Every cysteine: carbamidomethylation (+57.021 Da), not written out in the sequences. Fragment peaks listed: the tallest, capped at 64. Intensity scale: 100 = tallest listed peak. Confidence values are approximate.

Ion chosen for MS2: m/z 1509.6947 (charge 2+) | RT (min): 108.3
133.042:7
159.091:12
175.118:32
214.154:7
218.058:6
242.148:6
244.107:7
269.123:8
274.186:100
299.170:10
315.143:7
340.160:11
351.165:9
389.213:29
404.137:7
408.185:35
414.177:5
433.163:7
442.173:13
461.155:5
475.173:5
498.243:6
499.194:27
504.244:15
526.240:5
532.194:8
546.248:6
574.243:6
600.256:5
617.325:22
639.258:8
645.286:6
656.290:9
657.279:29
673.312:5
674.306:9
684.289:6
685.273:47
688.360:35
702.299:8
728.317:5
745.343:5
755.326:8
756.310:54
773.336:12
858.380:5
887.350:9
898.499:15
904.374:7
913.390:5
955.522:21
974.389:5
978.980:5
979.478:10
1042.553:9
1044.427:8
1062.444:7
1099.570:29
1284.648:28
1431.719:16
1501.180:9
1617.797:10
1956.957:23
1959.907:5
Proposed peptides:
- QLGCGWAMSAPGNAWFGQGSGPIALDDVR [confident]
PTMs: only the fixed ones
Error: -5.4 ppm
Matched intensity: 82%
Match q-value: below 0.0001
Protein match: Scavenger receptor cysteine-rich domain-containing protein DMBT1 (DMBT1, Q9UGM3)
Location: 142-170
Species: Homo sapiens
Neutral mass: 3017.375 Da
Residues the ladder does not order: Q1-L2, C4-W6, S9-A10, P11-A14, G17-Q18, P22-I23
Fragment matches:
| m/z | ion |
|---|---|
| 133.04 | imm. C(cam) |
| 159.09 | imm. W |
| 175.12 | y1 |
| 214.15 | a2 |
| 218.06 | int(GC) |
| 242.15 | b2 |
| 244.11 | int(GW) |
| 269.12 | int(PGN) |
| 274.19 | y2 |
| 299.17 | b3 |
| 315.14 | int(GWA) |
| 340.16 | int(APGN) |
| 389.21 | y3 |
| 404.14 | int(CGW) |
| 442.17 | b4-NH3 |
| 461.16 | int(GCGW) |
| 475.17 | int(CGWA) |
| 499.19 | b5-NH3 |
| 504.24 | y4 |
| 526.24 | int(PGNAW) |
| 617.33 | y5 |
| 674.31 | a6 |
| 684.29 | b6-H2O |
| 685.27 | b6-NH3 |
| 688.36 | y6 |
| 702.30 | b6 |
| 745.34 | a7 |
| 755.33 | b7-H2O |
| 756.31 | b7-NH3 |
| 773.34 | b7 |
| 887.35 | b8-NH3 |
| 898.50 | y8 |
| 904.37 | b8 |
| 955.52 | y9 |
| 974.39 | b9-NH3 |
| 978.98 | y19^2+ |
| 979.48 | y19^2+ iso1 |
| 1042.55 | y10 |
| 1044.43 | b10-H2O |
| 1062.44 | b10 |
| 1099.57 | y11 |
| 1284.65 | y13 |
| 1431.72 | y14 |
| 1501.18 | prec-NH3^2+ |
| 1617.80 | y15 |
| 1956.96 | y19 |

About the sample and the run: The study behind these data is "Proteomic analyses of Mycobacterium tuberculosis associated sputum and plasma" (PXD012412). The study covers Mycobacterium tuberculosis and Homo sapiens. Conditions of this sample: extract: FASP tryptic digest. Proteolytic enzyme: trypsin. Spectra were recorded on Q Exactive using HCD fragmentation.